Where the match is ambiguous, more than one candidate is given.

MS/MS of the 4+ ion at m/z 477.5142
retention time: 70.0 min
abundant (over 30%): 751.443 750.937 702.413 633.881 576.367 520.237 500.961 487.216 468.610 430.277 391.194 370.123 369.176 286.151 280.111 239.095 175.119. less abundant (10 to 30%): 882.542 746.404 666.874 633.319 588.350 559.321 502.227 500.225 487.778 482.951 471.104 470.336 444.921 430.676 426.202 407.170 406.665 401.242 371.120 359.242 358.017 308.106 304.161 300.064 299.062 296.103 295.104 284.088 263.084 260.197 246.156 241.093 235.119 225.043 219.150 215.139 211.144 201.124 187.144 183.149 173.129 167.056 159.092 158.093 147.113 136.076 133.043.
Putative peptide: C[Carbamidomethyl]FVPHDLRPILEALAR
Reliability: 99%
Modifications: carbamidomethylation on C1
Chemical formula: C86H139N25O22S
Monoisotopic mass: 1906.0247 Da
Explained intensity: 38%
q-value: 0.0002
Precursor neutral mass: 1906.028 Da
Labelled peaks: 500.961 = y13 3+, 175.119 = y1, 576.367 = y10 2+, 633.881 = y11 2+, 468.610 = y12 3+, 751.443 = y13 2+ isotope, 430.277 = y4, 280.111 = a2, 750.937 = y13 2+, 702.413 = y12 2+, 359.242 = y3, 559.321 = y5, 246.156 = y2, 308.106 = b2, 133.043 = a1, 882.542 = y8, 158.093 = y1-NH3, 426.202 = b7-H2O 2+

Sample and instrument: The peptides come from proteins digested with trypsin. Fragmentation was carried out by HCD.